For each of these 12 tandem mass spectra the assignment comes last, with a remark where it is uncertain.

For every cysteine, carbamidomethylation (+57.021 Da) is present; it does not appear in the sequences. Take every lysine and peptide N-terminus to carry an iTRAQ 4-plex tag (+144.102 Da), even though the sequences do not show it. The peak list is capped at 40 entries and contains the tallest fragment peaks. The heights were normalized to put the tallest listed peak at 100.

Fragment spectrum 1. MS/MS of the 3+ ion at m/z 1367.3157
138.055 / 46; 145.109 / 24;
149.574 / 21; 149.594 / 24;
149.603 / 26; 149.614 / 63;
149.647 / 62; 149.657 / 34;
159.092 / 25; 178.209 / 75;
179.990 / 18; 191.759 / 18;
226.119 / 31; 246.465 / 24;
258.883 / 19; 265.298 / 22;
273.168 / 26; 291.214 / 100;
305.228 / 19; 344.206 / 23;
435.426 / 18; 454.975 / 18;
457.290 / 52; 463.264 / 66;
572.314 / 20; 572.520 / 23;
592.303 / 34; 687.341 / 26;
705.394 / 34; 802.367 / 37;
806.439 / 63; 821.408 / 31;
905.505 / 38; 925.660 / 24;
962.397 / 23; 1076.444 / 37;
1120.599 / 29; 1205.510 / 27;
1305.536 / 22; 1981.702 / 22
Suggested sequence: QAIDDDCNQTGQMTAGLLDWPQGTFASQVTLEGDK as its M+1 isotope [0.90]
Assigned peaks: {"291.214": "y1", "463.264": "y3", "806.439": "y6", "457.290": "b3", "905.505": "y7", "1076.444": "b8", "802.367": "b6", "705.394": "y5", "592.303": "y4", "226.119": "internal PQ", "1120.599": "y9", "687.341": "b5", "273.168": "b1", "159.092": "W immonium", "145.109": "intact tag", "962.397": "b7", "344.206": "b2", "1305.536": "b10", "572.314": "b4"}

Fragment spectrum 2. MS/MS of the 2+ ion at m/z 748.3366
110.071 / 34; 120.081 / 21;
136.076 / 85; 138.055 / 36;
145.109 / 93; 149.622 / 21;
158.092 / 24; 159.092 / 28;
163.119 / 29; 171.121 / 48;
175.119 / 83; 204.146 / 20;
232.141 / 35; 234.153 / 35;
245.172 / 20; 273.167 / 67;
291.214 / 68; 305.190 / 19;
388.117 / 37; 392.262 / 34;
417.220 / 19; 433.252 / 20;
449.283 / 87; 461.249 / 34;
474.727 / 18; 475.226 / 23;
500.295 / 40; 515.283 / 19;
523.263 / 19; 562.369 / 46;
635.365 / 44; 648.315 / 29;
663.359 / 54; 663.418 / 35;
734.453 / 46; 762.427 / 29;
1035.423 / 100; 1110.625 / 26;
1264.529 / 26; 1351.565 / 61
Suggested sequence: unidentified

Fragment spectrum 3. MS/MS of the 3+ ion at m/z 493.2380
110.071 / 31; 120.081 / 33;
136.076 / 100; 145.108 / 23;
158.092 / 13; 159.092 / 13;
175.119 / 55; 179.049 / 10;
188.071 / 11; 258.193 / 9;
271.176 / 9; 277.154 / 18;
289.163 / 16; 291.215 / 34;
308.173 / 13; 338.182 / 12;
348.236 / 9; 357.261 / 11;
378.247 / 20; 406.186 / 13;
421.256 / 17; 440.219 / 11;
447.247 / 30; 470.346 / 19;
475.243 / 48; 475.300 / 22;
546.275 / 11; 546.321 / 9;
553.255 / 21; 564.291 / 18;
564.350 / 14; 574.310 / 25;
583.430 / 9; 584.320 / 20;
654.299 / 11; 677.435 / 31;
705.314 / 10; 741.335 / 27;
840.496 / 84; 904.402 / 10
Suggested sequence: GSWVYSTFCAR [0.99]
Assigned peaks: {"136.076": "Y immonium", "175.119": "y1", "475.243": "b3", "120.081": "F immonium", "447.247": "a3", "741.335": "y6", "574.310": "b4", "145.108": "intact tag", "553.255": "y4", "289.163": "b2", "406.186": "y3", "159.092": "W immonium", "158.092": "y1-NH3", "654.299": "y5", "904.402": "y7"}

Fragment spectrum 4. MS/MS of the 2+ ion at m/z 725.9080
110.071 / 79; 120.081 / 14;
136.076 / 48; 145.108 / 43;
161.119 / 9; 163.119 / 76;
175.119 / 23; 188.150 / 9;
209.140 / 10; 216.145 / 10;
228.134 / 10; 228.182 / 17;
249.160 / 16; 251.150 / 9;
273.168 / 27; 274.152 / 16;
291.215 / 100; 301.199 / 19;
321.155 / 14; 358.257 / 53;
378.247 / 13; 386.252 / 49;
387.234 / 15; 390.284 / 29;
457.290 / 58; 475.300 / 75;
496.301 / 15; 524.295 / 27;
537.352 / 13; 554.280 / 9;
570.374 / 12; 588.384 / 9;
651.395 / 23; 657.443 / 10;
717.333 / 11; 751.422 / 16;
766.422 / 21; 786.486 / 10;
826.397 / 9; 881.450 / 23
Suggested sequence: AGIALN[+0.9840]DNFVK [0.99]
Assigned peaks: {"291.215": "y1", "457.290": "b4", "358.257": "a3", "386.252": "b3", "145.108": "intact tag", "390.284": "y2", "273.168": "b2", "651.395": "y4", "881.450": "y6", "766.422": "y5", "120.081": "F immonium", "537.352": "y3", "570.374": "b5", "216.145": "b1", "188.150": "a1"}

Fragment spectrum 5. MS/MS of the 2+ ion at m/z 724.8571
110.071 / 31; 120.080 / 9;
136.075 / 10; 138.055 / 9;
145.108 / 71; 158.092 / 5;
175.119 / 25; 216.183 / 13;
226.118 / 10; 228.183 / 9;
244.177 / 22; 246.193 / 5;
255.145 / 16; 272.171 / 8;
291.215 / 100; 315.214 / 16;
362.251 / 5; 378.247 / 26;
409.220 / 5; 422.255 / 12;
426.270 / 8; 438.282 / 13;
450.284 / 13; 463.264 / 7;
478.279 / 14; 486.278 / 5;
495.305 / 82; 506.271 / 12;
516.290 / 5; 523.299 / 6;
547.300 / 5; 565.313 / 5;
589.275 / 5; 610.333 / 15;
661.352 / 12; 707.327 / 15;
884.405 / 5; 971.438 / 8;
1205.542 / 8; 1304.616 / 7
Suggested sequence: VAYSCNN[+0.9840]GFK [0.99]
Assigned peaks: {"291.215": "y1", "495.305": "y3", "145.108": "intact tag", "244.177": "b1", "315.214": "b2", "610.333": "y4", "707.327": "b5-H2O", "478.279": "b3", "438.282": "y2", "450.284": "a3", "216.183": "a1", "136.075": "Y immonium", "120.080": "F immonium", "971.438": "y7", "1205.542": "y9", "547.300": "b4-H2O", "565.313": "b4", "884.405": "y6"}

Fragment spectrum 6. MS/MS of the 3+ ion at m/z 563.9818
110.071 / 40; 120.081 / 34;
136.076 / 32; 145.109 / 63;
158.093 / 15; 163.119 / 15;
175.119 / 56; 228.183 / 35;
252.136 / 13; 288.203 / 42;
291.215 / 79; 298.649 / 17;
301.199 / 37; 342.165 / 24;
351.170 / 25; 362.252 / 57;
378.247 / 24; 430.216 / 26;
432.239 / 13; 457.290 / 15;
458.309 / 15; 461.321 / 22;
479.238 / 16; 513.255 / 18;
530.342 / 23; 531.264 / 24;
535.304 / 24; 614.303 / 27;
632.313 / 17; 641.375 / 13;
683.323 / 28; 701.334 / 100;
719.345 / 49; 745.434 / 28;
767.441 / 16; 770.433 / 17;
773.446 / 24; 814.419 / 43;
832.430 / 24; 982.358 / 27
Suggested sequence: GNNTTSLLSQS[-18.0106]VAK [0.90]
Assigned peaks: {"701.334": "b6-H2O", "291.215": "y1", "145.109": "intact tag", "362.252": "y2", "719.345": "b6", "814.419": "b7-H2O", "745.434": "y6", "614.303": "b5-H2O", "430.216": "b3", "832.430": "b7", "531.264": "b4", "530.342": "y4", "461.321": "y3", "513.255": "b4-H2O", "632.313": "b5", "641.375": "y5-NH3"}

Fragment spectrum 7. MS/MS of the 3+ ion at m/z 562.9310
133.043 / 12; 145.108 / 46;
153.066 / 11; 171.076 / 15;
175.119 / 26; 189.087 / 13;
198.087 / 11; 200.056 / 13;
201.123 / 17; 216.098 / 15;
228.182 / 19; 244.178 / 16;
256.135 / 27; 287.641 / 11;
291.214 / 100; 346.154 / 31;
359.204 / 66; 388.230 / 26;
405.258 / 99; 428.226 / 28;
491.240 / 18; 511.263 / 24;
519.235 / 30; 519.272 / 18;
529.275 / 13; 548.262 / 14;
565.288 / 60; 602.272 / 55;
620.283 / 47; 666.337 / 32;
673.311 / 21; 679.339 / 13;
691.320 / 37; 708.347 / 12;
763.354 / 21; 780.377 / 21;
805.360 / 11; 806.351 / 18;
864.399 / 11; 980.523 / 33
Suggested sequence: VDCTANTNTCNK as its M+1 isotope [0.90]
Assigned peaks: {"291.214": "y1", "405.258": "y2", "359.204": "b2", "565.288": "y3", "602.272": "b4-H2O", "620.283": "b4", "145.108": "intact tag", "691.320": "b5", "666.337": "y4", "519.235": "b3", "388.230": "y2-NH3", "763.354": "y5-NH3", "673.311": "b5-H2O", "780.377": "y5", "491.240": "a3", "244.178": "b1", "216.098": "internal NT", "548.262": "y3-NH3", "133.043": "C(cam) immonium", "805.360": "b6", "198.087": "internal NT-H2O", "864.399": "y6-NH3"}

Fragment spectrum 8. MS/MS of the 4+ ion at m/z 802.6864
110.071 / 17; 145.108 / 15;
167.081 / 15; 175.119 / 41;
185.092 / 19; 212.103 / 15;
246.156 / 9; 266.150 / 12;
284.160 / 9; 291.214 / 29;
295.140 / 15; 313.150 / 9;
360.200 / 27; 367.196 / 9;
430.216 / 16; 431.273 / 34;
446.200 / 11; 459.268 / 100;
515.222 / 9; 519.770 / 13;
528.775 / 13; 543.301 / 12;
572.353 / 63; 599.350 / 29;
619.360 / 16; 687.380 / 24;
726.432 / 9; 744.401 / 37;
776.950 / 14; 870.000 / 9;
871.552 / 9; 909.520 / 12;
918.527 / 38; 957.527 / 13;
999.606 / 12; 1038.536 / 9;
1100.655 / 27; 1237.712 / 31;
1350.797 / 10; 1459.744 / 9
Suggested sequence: TNVIN[+0.9840]GPNTVTDPSVTTLHTQKPVLDR as its M+1 isotope [0.90]
Assigned peaks: {"459.268": "b3", "572.353": "b4", "175.119": "y1", "918.527": "y15 2+", "744.401": "b6", "431.273": "a3", "1237.712": "y9", "599.350": "y5", "360.200": "b2", "1100.655": "y8", "687.380": "b5", "185.092": "internal PS", "110.071": "H immonium", "619.360": "y9 2+", "212.103": "internal PN", "145.108": "intact tag", "295.140": "internal PNT-H2O", "167.081": "internal PS-H2O", "776.950": "y12 2+", "266.150": "internal PSV-H2O", "909.520": "y15-H2O 2+", "999.606": "y7", "1350.797": "y10", "871.552": "y6", "1038.536": "b9-H2O", "284.160": "internal PSV", "246.156": "b1", "726.432": "y11 2+", "313.150": "internal PNT", "870.000": "y14 2+"}

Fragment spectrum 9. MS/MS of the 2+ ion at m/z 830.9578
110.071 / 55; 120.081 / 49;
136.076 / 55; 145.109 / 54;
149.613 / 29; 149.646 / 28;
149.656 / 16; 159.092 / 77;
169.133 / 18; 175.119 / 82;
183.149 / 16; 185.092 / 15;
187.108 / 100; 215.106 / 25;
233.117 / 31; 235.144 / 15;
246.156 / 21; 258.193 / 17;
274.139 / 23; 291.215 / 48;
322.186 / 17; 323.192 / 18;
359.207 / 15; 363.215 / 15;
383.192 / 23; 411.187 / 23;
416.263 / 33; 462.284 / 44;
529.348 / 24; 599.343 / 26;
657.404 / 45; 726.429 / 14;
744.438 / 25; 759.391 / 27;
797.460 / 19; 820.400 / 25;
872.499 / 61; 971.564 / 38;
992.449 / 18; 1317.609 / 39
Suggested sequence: ISALQSAGVVVSMSPA [0.99]
Assigned peaks: {"187.108": "y2", "872.499": "b8", "145.109": "intact tag", "657.404": "b5", "971.564": "b9", "416.263": "b3", "744.438": "b6", "529.348": "b4", "274.139": "y3", "797.460": "b7-H2O", "258.193": "b1", "726.429": "b6-H2O"}

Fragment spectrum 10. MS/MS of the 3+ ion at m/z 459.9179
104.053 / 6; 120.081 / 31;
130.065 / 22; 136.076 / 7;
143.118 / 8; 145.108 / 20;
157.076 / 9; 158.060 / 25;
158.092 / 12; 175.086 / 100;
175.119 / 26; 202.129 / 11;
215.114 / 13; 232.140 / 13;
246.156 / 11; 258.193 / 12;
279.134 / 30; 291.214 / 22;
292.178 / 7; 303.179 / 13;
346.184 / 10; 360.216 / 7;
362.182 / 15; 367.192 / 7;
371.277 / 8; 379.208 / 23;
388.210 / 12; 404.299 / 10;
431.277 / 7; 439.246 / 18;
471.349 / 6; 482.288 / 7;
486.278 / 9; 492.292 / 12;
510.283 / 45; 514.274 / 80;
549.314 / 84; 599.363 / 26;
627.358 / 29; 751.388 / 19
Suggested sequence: TGPNLW[+15.9949]GLFGR [0.90]
Assigned peaks: {"549.314": "y5", "514.274": "b4", "120.081": "F immonium", "627.358": "b5", "599.363": "a5", "175.119": "y1", "379.208": "y3", "145.108": "intact tag", "751.388": "y6", "362.182": "y3-NH3", "232.140": "y2", "215.114": "y2-NH3", "303.179": "b2", "492.292": "y4", "158.092": "y1-NH3", "246.156": "b1", "486.278": "a4"}

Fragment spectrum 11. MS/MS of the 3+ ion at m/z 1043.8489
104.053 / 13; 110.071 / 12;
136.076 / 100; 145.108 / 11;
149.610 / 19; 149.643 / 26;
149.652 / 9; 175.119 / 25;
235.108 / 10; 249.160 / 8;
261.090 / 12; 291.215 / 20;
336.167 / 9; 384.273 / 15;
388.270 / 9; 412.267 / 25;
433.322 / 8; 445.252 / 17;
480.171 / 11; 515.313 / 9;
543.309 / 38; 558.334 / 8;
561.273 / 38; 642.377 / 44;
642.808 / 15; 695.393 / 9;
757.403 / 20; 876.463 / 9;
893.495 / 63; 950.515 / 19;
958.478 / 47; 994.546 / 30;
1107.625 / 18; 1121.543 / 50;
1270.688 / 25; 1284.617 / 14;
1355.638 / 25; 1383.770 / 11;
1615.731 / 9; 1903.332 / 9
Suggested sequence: GPIMVN[+0.9840]SNYYAMEMLYITPTHIQAAR [0.98]
Assigned peaks: {"136.076": "Y immonium", "893.495": "y8", "1121.543": "b9", "958.478": "b8", "642.377": "b5", "543.309": "b4", "994.546": "y9", "412.267": "b3", "175.119": "y1", "1270.688": "y11", "1355.638": "b11", "757.403": "b6", "1107.625": "y10", "445.252": "y4", "384.273": "a3", "1284.617": "b10", "104.053": "M immonium", "110.071": "H immonium", "261.090": "internal ME", "145.108": "intact tag", "480.171": "internal N[+0.9840]SNY", "1383.770": "y12", "235.108": "internal YA", "336.167": "internal PTH", "515.313": "a4", "1615.731": "b13", "876.463": "y8-NH3", "695.393": "y6", "558.334": "y5"}

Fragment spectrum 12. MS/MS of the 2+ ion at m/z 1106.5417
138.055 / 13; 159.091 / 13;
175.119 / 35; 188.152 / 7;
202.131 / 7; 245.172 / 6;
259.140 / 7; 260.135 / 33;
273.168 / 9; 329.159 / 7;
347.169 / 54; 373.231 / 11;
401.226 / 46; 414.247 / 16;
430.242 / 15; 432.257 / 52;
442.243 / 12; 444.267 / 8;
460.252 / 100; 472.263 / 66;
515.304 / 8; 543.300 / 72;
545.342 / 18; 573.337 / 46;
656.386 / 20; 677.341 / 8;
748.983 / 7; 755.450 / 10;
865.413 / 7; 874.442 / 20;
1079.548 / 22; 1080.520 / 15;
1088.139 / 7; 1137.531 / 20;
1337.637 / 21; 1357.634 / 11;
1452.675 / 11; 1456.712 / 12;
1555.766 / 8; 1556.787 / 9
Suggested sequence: DSLLWDSLGSQTSSQWTR as its M+1 isotope [0.99]
Assigned peaks: {"460.252": "b3", "347.169": "b2", "432.257": "a3", "573.337": "b4", "175.119": "y1", "260.135": "b1", "1337.637": "y12", "874.442": "b6", "1137.531": "y10", "545.342": "a4", "1080.520": "y9", "159.091": "W immonium", "442.243": "b3-H2O", "1452.675": "y13", "677.341": "y5", "865.413": "y7", "329.159": "b2-H2O", "259.140": "y2-NH3"}

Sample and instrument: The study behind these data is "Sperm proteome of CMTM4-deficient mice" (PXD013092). The biological material was derived from Mus musculus. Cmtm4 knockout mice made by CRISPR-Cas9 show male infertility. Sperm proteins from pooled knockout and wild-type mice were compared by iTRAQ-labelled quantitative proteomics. Pooled sperm proteins reduced with DTT, alkylated with iodoacetamide, trypsin digested overnight, iTRAQ labelled; analysed on a Q Exactive. Experimental condition: material: sperm; itraq mix: Cmtm4 knockout and wild type. Peptides were generated by digestion with trypsin. The experiment used Q Exactive as its mass spectrometer.